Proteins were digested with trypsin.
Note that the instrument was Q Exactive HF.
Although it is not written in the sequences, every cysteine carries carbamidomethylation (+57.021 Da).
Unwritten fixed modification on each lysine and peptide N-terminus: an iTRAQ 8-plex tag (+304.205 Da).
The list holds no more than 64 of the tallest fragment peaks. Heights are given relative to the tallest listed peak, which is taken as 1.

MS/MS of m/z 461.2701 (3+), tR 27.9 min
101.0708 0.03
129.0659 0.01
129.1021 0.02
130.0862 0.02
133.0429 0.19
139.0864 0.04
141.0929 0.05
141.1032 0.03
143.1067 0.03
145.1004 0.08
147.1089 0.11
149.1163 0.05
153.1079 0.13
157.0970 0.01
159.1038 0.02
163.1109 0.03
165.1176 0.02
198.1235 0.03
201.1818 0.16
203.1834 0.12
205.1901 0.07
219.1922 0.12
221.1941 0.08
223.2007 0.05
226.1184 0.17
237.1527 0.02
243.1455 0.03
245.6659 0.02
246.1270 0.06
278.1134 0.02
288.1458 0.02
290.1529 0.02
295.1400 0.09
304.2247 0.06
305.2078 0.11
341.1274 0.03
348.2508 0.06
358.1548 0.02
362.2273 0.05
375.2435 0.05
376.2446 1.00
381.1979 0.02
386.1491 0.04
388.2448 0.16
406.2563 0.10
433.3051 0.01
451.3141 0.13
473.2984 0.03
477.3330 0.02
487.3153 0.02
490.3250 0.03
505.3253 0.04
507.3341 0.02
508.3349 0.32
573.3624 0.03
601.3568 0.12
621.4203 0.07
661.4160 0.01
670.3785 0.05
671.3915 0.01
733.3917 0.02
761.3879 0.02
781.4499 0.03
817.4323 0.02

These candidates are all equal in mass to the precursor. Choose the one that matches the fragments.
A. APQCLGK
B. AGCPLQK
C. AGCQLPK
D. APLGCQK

A. Number of matched b and y ions: 8 for A, 2 for B, 2 for C and 3 for D.

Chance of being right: 99%
Explained peaks:
451.31 → y1
508.33 → y2
621.42 → y3
781.45 → y4
376.24 → b1
473.30 → b2
601.36 → b3
761.39 → b4
433.31 → y1-H2O
490.33 → y2-H2O
348.25 → a1
573.36 → a3
733.39 → a4
386.15 → int(PQC)
101.07 → Imm-Q
133.04 → Imm-C(cam)
305.21 → whole tag